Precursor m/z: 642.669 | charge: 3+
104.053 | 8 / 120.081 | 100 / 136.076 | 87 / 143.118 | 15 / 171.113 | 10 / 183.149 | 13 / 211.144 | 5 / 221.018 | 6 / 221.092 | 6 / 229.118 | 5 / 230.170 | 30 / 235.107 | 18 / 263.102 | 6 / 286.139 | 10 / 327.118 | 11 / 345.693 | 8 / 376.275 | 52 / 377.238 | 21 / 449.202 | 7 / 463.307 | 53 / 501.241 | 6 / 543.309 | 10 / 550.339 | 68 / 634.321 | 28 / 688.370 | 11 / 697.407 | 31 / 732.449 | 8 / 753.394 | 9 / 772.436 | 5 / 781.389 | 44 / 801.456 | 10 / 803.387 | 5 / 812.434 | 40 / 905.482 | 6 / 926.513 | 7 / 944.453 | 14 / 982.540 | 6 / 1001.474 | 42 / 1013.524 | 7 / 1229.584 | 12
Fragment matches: 376.275 -> y1 +K(+229.16), 463.307 -> y2 +S, 550.339 -> y3 +S, 697.407 -> y4 +F, 812.434 -> y5 +D, 982.540 -> y7 +GI, 377.238 -> b1 +(+229.16)-F, 634.321 -> b3 +PC(+57.02), 781.389 -> b4 +F, 944.453 -> b5 +Y, 1001.474 -> b6 +G, 1229.584 -> b8 +ID, 753.394 -> a4, 143.118 -> internal GI-CO, 171.113 -> internal GI, 221.092 -> internal YG, 229.118 -> internal ID, 235.107 -> internal FS, 263.102 -> internal DF, 286.139 -> internal GID, 449.202 -> internal YGID, 120.081 -> F immonium, 136.076 -> Y immonium, 230.170 -> cleaved tag
Peptide candidates:
1. (+229.16)-FPC(+57.02)FYGIDFSSK(+229.16), probability 99%
Formula: C86[13C]8H134N16[15N]2O23S
Calculated monoisotopic mass: 1924.9799 Da
Matched intensity: 85%
Bond coverage: 10 of 11
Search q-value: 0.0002
Organism: Oceanidesulfovibrio marinus
Residues whose order the peaks leave open: P2-C3
Probable co-eluting peptide: (+229.16)-TEIDLIPLAEEVEAR (3+), giving 688.370 -> b4, 801.456 -> b5, 803.387 -> y7, 1013.524 -> y9

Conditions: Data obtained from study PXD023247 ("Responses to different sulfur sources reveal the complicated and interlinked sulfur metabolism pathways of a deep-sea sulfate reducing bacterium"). Derived from Oceanidesulfovibrio marinus. Sample conditions: run type: fraction series; strain: CS1; material: cells. Protein cleavage by trypsin. Spectra were recorded on Q Exactive Plus using HCD fragmentation.